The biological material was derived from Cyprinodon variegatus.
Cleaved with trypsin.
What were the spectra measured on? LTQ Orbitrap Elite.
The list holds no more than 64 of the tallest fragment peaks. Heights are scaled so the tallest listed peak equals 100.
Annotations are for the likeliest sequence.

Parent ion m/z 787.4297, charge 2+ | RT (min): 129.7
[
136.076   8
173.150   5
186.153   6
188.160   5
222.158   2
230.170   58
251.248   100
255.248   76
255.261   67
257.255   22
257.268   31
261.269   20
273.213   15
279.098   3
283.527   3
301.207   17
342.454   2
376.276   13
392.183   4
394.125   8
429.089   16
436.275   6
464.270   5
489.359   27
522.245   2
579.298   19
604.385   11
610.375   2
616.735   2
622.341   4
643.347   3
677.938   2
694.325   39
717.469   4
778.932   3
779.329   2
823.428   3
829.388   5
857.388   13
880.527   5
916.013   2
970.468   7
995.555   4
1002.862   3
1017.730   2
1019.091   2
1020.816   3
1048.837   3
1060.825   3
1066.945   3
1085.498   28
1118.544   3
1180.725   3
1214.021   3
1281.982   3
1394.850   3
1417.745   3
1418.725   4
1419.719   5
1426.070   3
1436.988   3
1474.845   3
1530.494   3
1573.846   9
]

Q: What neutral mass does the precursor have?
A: Using (m/z − 1.00728) × 2, the mass is 1572.845 Da.

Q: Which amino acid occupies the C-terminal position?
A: Lysine, i.e. K.

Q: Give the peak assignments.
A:
136.076  imm Y
230.170  cleaved tag
273.213  a1
301.207  b1
376.276  y1
392.183  internal-DYL
394.125  internal-YDD
436.275  a2
464.270  b2
489.359  y2
579.298  b3
604.385  y3
694.325  b4
717.469  y4
829.388  a5
857.388  b5
880.527  y5
970.468  b6
995.555  y6
1085.498  b7
1573.846  prec

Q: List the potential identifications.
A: [TMT6plex]-AYDDYLDLK[TMT6plex] [99%]

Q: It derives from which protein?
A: Di-N-acetylchitobiase (A0A3Q2CB40), residues 218 to 226.

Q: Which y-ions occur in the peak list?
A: y1, y2, y3, y4, y5 and y6.

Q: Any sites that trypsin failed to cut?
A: No site was missed.

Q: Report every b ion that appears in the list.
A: b1, b2, b3, b4, b5, b6 and b7.